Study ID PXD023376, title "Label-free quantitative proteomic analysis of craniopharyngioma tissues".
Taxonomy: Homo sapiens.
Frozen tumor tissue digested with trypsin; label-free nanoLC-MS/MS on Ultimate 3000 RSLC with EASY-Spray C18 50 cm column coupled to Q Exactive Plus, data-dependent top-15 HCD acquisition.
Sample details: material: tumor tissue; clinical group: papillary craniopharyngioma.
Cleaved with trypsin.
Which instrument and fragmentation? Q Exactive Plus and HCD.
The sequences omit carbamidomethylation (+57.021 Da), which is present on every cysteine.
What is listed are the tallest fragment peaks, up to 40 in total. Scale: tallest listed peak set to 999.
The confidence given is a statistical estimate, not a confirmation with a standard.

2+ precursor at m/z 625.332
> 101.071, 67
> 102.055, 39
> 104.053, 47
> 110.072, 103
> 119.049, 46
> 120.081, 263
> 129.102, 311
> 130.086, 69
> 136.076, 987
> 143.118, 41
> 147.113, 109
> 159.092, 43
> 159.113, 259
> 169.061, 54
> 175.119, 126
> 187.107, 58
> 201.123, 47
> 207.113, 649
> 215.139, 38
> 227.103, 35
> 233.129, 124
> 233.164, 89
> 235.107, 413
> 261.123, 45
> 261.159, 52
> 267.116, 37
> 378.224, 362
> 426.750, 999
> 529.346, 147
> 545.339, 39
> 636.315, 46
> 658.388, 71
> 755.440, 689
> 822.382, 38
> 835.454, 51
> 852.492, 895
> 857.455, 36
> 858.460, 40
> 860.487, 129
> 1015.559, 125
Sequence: SFYPPELQLR
Chance of being right: 99%
Modified residues: none | Elemental formula: C59H88N14O16 | Share of listed intensity explained: 77% | Cleavages seen: 6 of 9 | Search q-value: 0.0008 | Protein match: IgG receptor FcRn large subunit p51 (FCGRT, P55899) | Specificity: one end was not made by the enzyme | Stretches of unproven order: S1-F2, L7-L9
Fragment ions: [(426.750, "y7^2"), (136.076, "imm(Y)"), (852.492, "y7"), (755.440, "y6"), (207.113, "a2"), (235.107, "b2"), (378.224, "y6^2"), (120.081, "imm(F)"), (529.346, "y4"), (175.119, "y1"), (1015.559, "y8"), (233.129, "internal YP-28"), (658.388, "y5"), (101.071, "imm(Q)"), (261.123, "internal YP"), (102.055, "imm(E)"), (227.103, "internal PE")]